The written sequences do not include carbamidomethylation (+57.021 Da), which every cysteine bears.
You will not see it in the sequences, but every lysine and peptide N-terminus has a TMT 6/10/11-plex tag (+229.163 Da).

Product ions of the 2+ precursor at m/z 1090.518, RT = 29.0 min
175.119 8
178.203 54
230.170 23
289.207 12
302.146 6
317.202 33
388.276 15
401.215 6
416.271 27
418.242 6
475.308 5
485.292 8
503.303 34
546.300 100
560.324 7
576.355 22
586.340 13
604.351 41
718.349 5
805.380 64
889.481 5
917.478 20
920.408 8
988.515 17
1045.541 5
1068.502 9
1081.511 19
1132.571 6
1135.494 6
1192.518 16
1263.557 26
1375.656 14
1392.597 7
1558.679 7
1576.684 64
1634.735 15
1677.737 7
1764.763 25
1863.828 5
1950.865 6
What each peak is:
ion	m/z
y1 +R	175.119
y4 +VGS	418.242
y6 +GA	546.300
y8 +GD	718.349
y9 +S	805.380
y10 +D	920.408
y12 +SQ	1135.494
y13 +G	1192.518
y14 +A	1263.557
y15 +E	1392.597
y17 +PS	1576.684
y18 +T	1677.737
y19 +S	1764.763
y20 +V	1863.828
b1 +S	317.202
b2 +V	416.271
b3 +S	503.303
b4 +T	604.351
b7 +PSE	917.478
b8 +A	988.515
b9 +G	1045.541
b10 +S	1132.571
b12 +QD	1375.656
b15 +SGD	1634.735
y3-NH3	302.146
y4-NH3	401.215
y17-H2O	1558.679
b3-H2O	485.292
b4-H2O	586.340
a1	289.207
a2	388.276
a3	475.308
a4	576.355
a7	889.481
prec-H2O++	1081.511
intact tag	230.170
Suggested sequence: SVSTPSEAGSQDSGDGAVGSR (99%)
PTMs: only the fixed ones
Chemical formula: C83[13C]4H143N26[15N]O38
Theoretical neutral mass: 2179.0192 Da
Cleavages seen: 15 of 20
Organism: Mus musculus
Observed mass: 2179.021 Da
Order not shown by the fragments: P5-S6, G14-D15, G16-A17, V18-S20

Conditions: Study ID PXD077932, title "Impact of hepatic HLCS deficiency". Biological source: Mus musculus. Experimental condition: run type: fraction series; material: liver; genotype: Hlcs floxed; time: 24 h fasted; tmt mix: eGFP-injected control and iCre-injected Hlcs liver knockout; fraction: 3. The protein sample was treated with trypsin for digestion. Tandem mass spectra were obtained on Orbitrap Fusion Lumos by means of HCD fragmentation.